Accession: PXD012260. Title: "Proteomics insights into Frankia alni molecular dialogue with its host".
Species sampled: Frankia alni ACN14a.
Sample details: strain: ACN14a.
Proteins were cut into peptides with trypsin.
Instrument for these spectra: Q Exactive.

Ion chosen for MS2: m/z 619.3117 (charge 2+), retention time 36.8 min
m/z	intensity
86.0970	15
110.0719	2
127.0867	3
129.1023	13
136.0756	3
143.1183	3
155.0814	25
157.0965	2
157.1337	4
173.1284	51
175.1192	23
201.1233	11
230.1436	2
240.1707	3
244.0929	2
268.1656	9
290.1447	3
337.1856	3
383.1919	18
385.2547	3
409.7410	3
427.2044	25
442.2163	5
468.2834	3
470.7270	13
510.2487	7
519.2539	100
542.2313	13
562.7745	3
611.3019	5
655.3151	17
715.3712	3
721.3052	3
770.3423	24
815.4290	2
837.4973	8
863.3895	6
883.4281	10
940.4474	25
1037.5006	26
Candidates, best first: {"SLPGLDIDHDR": "99%"}
Modified residues: none; Cleavages seen: 9 of 10; Protein: Dihydrolipoyl dehydrogenase (lpdA, Q0RFF4); Position in protein: 148-158; Observed mass: 1236.609 Da; Residues whose order the peaks leave open: S1-L2
Peak assignments: 175.1192 -> y1 | 290.1447 -> y2 | 427.2044 -> y3 | 542.2313 -> y4 | 655.3151 -> y5 | 770.3423 -> y6 | 883.4281 -> y7 | 442.2163 -> y7^2 | 940.4474 -> y8 | 470.7270 -> y8^2 | 1037.5006 -> y9 | 519.2539 -> y9^2 | 201.1233 -> b2 | 468.2834 -> b5 | 510.2487 -> y9-H2O^2 | 337.1856 -> b4-H2O | 173.1284 -> a2 | 127.0867 -> internal PG-CO | 155.0814 -> internal PG | 268.1656 -> internal LPG | 383.1919 -> internal PGLD | 611.3019 -> internal PGLDID | 86.0970 -> Imm-L/I | 110.0719 -> Imm-H